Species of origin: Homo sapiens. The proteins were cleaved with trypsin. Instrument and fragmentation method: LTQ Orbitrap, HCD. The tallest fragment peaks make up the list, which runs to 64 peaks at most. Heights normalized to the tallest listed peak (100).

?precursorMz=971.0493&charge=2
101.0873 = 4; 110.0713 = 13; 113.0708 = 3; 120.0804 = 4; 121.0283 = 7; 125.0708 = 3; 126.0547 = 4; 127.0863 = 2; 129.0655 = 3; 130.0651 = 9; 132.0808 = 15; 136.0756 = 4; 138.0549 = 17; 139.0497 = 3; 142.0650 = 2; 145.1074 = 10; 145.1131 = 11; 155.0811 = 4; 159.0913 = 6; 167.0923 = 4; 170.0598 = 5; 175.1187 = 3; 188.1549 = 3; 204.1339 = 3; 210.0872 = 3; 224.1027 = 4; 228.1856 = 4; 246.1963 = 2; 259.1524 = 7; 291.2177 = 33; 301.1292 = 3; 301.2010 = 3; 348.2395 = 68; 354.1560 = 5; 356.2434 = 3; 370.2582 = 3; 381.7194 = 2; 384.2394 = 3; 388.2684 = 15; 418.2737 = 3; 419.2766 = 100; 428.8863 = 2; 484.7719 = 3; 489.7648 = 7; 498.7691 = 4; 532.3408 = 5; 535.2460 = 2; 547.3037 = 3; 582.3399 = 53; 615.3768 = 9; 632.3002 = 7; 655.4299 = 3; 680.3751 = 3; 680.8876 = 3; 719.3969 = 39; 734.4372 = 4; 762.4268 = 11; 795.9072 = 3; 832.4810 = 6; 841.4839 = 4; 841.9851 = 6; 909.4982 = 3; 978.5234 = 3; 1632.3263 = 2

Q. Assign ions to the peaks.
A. 419.2766 y3 | 348.2395 y2 | 582.3399 y4 | 719.3969 y5 | 291.2177 y1 | 110.0713 immonium H | 762.4268 b4 | 615.3768 b3-H2O | 489.7648 b6-H2O^2+ | 841.9851 y12^2+ M+1 | 832.4810 y6 | 532.3408 b2 | 734.4372 a4 | 120.0804 immonium F | 841.4839 y12^2+ | 498.7691 b6^2+ | 136.0756 immonium Y | 301.1292 HY internal | 129.0655 AG internal | 909.4982 b5 | 680.3751 b9^2+ | 978.5234 b6-H2O

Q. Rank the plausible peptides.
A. (+144.10)-DK(+144.10)TEFSIIHYAGK(+144.10), almost certain

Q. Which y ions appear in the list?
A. y1, y2, y3, y4, y5, y6 and y12.